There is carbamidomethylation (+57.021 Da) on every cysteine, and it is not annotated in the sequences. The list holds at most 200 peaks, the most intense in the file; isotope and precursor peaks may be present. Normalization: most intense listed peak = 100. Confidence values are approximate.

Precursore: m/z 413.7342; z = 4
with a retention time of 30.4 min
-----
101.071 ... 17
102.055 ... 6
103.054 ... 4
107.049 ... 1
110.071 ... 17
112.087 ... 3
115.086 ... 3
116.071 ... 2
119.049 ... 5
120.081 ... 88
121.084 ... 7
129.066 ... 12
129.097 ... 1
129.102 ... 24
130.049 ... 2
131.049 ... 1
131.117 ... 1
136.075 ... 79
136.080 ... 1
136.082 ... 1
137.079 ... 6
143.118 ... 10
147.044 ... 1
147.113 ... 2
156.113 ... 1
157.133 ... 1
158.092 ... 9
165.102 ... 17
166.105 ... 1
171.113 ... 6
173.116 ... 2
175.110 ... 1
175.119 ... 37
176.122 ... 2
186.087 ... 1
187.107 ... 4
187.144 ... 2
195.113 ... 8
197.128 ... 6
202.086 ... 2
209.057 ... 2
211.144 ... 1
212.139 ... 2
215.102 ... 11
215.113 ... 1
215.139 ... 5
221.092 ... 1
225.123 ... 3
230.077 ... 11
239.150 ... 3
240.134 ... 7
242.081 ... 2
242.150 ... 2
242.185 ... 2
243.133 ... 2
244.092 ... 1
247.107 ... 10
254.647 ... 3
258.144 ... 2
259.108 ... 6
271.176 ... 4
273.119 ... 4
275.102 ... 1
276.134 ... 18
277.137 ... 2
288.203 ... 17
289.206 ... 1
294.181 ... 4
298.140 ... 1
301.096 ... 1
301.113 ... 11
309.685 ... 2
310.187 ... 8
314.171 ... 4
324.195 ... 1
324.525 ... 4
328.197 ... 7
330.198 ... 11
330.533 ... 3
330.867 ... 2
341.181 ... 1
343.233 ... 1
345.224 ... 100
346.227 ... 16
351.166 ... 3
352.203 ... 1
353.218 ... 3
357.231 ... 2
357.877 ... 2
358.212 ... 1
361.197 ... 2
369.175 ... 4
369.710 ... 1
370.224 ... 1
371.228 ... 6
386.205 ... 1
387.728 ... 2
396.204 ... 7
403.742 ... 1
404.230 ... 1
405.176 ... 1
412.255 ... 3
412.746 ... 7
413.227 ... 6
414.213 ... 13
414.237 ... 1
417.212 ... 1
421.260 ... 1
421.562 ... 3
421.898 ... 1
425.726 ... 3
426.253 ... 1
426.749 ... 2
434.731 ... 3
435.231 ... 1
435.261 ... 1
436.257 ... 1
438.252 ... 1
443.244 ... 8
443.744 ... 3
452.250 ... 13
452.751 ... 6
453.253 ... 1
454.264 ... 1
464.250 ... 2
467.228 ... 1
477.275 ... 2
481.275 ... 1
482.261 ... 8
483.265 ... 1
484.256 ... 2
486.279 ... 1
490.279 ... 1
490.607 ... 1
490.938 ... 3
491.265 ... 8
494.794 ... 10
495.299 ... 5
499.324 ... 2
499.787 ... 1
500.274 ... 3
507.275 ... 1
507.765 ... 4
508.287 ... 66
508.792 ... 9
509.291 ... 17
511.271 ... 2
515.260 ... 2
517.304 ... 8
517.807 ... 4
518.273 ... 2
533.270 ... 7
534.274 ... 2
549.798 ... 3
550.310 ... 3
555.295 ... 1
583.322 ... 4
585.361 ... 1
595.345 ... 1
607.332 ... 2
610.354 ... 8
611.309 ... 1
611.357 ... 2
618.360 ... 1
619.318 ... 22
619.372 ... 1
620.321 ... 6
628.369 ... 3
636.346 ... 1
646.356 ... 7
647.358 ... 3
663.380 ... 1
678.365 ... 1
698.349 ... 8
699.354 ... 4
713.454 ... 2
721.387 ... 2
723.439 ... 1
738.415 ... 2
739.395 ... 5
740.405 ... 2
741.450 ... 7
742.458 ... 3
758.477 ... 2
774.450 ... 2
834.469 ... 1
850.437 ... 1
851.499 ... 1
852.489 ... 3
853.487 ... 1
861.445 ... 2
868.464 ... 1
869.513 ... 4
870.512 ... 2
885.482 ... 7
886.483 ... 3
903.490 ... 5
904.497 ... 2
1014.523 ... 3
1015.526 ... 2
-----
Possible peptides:
  FQKELKEIQYGIR, probability 0.99
Modifications: none
Molecular formula: C76H122N20O21
Theoretical neutral mass: 1650.9093 Da
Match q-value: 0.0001
Protein's organism: Homo sapiens
Order not shown by the fragments: F1-Q2
Assigned peaks: 101.071 is imm. Q; 102.055 is imm. E; 112.087 is imm. R-NH3; 120.081 is imm. F; 121.084 is imm. F isotope; 136.075 is imm. Y; 137.079 is imm. Y isotope; 143.118 is internal-GI-CO; 158.092 is y1-NH3; 171.113 is internal-GI; 173.116 is y3 2+; 175.119 is y1; 176.122 is y1 isotope; 215.139 is internal-EL-CO; 221.092 is internal-YG; 225.123 is internal-EL-H2O; 240.134 is internal-KE-H2O; 242.150 is internal-IQ; 242.185 is internal-LK; 243.133 is internal-EL; 254.647 is y4 2+; 258.144 is internal-KE; 259.108 is b2-NH3; 271.176 is y2-NH3; 276.134 is b2; 277.137 is b2 isotope; 288.203 is y2; 289.206 is y2 isotope; 328.197 is y3-NH3; 345.224 is y3; 346.227 is y3 isotope; 353.218 is internal-KEL-H2O; 371.228 is internal-KEL; 386.205 is internal-QKE; 387.728 is b6 2+; 404.230 is b3; 443.244 is b7-H2O 2+; 443.744 is b7-H2O 2+ isotope; 452.250 is b7 2+; 452.751 is b7 2+ isotope; 453.253 is b7 2+ 2nd isotope; 490.279 is y4-H2O; 491.265 is y4-NH3; 499.324 is internal-KELK; 499.787 is b8-H2O 2+; 500.274 is b8-NH3 2+; 508.287 is y4; 509.291 is y4 isotope; 515.260 is b4-H2O; 533.270 is b4; 534.274 is b4 isotope; 618.360 is a5; 619.318 is y5-NH3; 620.321 is y5-NH3 isotope; 636.346 is y5; 646.356 is b5; 647.358 is b5 isotope; 774.450 is b6; 861.445 is y7-NH3; 885.482 is b7-H2O; 886.483 is b7-H2O isotope; 903.490 is b7; 904.497 is b7 isotope

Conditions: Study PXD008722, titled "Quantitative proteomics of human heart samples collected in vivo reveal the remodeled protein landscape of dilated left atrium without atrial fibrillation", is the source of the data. The sample material stems from Homo sapiens. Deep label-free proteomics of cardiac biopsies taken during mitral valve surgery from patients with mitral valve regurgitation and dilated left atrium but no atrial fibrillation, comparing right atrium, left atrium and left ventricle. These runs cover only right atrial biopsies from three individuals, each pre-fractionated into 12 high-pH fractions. Recorded for this sample: material: right atrium biopsy; clinical group: mitral valve regurgitation; fraction: 3. Digested with trypsin. Recorded with HCD fragmentation (instrument: Q Exactive).